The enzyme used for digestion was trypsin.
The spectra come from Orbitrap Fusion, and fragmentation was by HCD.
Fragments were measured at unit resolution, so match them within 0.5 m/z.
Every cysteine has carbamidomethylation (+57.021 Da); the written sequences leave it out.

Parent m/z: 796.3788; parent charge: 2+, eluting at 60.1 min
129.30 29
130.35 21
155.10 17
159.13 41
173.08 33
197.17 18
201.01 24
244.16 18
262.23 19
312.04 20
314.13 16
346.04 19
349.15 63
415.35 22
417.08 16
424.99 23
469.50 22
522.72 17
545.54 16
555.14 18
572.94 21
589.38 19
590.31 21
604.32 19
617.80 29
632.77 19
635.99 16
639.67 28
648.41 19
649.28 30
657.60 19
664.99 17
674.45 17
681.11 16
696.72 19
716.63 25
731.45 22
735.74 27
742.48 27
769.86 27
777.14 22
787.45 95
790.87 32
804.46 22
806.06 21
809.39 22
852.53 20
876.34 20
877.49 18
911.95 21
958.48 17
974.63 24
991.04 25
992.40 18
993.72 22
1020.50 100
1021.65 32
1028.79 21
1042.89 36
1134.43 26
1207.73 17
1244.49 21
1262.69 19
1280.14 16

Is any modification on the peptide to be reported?
No modification to report.

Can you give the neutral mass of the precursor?
1590.743 Da, where the mass equals 2 times (m/z − 1.00728).

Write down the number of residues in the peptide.
Number of residues: 13.

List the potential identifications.
ISEEINEEWISDK
Confidence: almost certain
Other contenders: none close

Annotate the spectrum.
1020.50 y8 | 787.45 precursor-H2O^2 | 349.15 y3 | 159.13 immonium W | 173.08 a2 | 1021.65 y8 M+1 | 201.01 b2 | 777.14 y6 | 1244.49 y10-H2O | 312.04 b3-H2O | 262.23 y2 | 648.41 y5 | 1262.69 y10 | 244.16 y2-H2O

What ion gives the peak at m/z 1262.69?
Assignment for m/z 1262.69: y10, i.e. the last 10 residues (EINEEWISDK), charge 1+.

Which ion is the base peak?
m/z 1020.50 is due to y8, that is, the last 8 residues (NEEWISDK), charge 1+.